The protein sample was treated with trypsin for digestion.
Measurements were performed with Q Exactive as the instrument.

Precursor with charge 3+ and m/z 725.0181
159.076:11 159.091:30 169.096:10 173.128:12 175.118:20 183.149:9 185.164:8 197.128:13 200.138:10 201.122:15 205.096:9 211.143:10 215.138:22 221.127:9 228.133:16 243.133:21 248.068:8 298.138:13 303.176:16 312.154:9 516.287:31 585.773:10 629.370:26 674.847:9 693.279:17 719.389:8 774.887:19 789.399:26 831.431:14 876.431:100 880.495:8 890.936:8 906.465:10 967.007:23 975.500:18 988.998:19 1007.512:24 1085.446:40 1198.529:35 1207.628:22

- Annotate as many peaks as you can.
  159.08 b2, 200.14 internal-LN-CO, 228.13 internal-LN, 248.07 internal-SC[Carbamidomethyl], 303.18 y2, 516.29 y4, 629.37 y5, 693.28 internal-PHDVED, 789.40 y6, 876.43 y7, 890.94 y15^2, 975.50 y8, 1085.45 b10, 1198.53 b11

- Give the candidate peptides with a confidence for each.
  ASSFPHDVEDLVSC[Carbamidomethyl]LNVRQ
Certainty: confident

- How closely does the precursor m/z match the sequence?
  Referenced to the computed m/z of 725.0163, the error is +2.5 ppm.

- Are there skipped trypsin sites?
  1 in total, after R18.